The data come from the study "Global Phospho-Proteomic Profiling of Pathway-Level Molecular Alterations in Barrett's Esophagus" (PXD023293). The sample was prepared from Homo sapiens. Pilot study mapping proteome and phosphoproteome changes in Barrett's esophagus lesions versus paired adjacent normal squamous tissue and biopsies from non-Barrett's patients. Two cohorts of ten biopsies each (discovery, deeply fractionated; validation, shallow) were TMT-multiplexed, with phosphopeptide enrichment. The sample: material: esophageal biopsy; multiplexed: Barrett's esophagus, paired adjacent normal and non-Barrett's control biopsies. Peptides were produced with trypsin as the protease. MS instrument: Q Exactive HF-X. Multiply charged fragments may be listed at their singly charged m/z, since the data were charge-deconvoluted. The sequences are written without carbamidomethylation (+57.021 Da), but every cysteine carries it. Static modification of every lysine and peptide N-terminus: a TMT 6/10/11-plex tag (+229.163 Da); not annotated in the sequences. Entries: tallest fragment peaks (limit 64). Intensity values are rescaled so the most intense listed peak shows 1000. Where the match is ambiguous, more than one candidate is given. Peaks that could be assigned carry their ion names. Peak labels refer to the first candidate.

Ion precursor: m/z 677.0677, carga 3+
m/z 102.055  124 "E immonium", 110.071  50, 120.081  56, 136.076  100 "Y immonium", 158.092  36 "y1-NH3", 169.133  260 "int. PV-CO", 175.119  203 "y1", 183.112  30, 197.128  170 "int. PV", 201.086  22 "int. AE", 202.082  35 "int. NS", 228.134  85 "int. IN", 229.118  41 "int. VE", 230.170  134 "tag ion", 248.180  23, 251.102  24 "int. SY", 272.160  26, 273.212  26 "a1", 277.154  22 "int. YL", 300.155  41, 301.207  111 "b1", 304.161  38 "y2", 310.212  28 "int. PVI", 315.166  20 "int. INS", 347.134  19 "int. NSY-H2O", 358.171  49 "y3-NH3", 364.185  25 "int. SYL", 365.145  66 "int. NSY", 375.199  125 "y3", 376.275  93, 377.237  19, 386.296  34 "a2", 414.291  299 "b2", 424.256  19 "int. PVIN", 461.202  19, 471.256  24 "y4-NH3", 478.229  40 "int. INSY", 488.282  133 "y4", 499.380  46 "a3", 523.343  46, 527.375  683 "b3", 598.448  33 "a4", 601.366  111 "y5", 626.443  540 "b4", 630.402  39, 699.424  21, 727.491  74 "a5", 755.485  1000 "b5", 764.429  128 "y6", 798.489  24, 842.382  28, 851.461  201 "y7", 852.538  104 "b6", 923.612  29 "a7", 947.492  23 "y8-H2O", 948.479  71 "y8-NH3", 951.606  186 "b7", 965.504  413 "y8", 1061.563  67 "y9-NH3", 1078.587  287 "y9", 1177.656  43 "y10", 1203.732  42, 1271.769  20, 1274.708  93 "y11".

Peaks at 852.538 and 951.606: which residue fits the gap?
Spacing 99.068 -> valine (V), residue mass 99.068.

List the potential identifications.
ALLVEPVINSYLLAER, very strong

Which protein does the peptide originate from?
Protein-glutamine gamma-glutamyltransferase 2 (TGM2, P21980), residues 565 to 580.

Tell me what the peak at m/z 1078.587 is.
The signal at m/z 1078.587 is annotated y9: the last 9 residues (INSYLLAER), charge 1+.